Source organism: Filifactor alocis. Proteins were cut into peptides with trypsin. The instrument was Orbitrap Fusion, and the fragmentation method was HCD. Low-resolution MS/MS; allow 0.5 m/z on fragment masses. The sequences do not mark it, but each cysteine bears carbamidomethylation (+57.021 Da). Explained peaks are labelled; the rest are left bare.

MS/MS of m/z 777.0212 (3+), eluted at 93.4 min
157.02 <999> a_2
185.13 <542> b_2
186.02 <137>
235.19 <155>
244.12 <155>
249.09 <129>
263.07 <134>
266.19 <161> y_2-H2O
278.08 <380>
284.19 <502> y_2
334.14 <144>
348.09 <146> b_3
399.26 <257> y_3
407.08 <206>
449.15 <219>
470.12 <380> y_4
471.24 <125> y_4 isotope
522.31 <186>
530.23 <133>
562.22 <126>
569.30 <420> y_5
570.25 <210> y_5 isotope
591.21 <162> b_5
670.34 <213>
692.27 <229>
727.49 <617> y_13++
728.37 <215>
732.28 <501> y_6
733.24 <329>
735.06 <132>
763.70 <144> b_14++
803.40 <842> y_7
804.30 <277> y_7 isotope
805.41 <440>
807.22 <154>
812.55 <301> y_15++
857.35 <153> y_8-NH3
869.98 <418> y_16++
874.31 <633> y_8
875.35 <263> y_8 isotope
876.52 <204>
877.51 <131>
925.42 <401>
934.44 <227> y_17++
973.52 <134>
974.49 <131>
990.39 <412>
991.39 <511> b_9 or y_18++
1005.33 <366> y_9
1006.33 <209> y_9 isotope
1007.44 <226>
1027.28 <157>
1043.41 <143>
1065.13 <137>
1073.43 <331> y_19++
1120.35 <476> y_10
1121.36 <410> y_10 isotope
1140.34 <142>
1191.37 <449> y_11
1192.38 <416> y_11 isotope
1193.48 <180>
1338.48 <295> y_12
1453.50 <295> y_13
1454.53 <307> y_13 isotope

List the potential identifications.
AIYNEDGLDFADMAAYVADHK (confidence 99%)